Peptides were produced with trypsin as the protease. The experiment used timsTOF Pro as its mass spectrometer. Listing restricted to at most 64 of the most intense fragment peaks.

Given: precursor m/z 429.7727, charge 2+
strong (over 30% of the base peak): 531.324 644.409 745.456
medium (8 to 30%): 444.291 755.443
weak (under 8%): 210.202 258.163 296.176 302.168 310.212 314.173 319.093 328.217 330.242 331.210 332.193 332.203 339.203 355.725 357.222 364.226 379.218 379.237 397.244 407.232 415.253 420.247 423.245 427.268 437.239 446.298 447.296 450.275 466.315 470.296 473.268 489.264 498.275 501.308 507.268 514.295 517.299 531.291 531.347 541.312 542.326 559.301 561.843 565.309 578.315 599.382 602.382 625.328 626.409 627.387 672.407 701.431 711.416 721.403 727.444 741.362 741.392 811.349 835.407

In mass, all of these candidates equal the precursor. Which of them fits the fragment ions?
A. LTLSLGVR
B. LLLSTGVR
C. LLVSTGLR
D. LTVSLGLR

LTLSLGVR, listed as A.

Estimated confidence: secure, 99%
Assigned peaks: y3 = 331.210; y4 = 444.291; y5 = 531.324; y6 = 644.409; y7 = 745.456; b4 = 415.253; y4-NH3 = 427.268; y5-NH3 = 514.295; y6-NH3 = 627.387; y7-H2O = 727.444; y7-H2O(2+) = 364.226; b3-H2O = 310.212; b4-H2O = 397.244; internal TLS = 302.168